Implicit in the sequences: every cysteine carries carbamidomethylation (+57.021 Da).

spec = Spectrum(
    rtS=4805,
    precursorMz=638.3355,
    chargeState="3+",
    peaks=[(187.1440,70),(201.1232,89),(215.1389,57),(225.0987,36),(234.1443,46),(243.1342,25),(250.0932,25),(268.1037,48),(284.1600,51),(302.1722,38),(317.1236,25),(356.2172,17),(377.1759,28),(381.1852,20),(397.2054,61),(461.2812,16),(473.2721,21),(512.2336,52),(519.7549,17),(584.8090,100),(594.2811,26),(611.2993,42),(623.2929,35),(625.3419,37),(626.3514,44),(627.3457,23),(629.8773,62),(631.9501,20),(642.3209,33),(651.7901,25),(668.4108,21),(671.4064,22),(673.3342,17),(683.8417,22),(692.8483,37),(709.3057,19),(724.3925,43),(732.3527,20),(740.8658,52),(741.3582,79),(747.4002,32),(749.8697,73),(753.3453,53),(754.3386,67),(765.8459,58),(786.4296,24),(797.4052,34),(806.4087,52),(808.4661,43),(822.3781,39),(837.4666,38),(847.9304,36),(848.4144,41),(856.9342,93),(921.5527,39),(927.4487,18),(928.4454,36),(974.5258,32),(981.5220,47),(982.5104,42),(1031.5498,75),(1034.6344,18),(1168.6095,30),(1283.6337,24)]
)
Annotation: 234.1443 (y2 +SK); 397.2054 (y3 +Y); 512.2336 (y4 +D); 611.2993 (y5 +V); 724.3925 (y6 +L); 837.4666 (y7 +I); 974.5258 (y8 +H); 1031.5498 (y9 +G); 1168.6095 (y10 +H); 584.8090 (y10^2+); 1283.6337 (y11 +N(deam)); 642.3209 (y11^2+); 692.8483 (y12^2+ +T); 749.8697 (y13^2+ +N); 806.4087 (y14^2+ +L); 856.9342 (y15^2+ +T); 201.1232 (b2 +SL); 302.1722 (b3 +T); 594.2811 (y5-17); 683.8417 (y12-18^2+); 740.8658 (y13-18^2+); 741.3582 (y13-17^2+); 797.4052 (y14-18^2+); 847.9304 (y15-18^2+); 848.4144 (y15-17^2+); 284.1600 (b3-18); 187.1440 (internal LT-28); 215.1389 (internal LT)
Candidates, best first:
  SLTLNTN(deam)HGHILVDYSK - almost certain, 99%
Modified residues: deamidation on N7
Molecular formula: C84H133N23O28
Precursor mass error: +8.2 ppm
Share of listed intensity explained: 56%
Backbone bonds with an ion: 14 of 16
Organism: Homo sapiens
Measured neutral mass: 1911.985 Da
Further peaks fit a co-eluting peptide: ELILHNPVTLK, charge 2, m/z 638.89; its peaks: 243.1342 (b2); 356.2172 (b3); 671.4064 (y6); 808.4661 (y7); 921.5527 (y8); 1034.6344 (y9)

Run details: The sample originates from Homo sapiens. Which fragmentation method? HCD.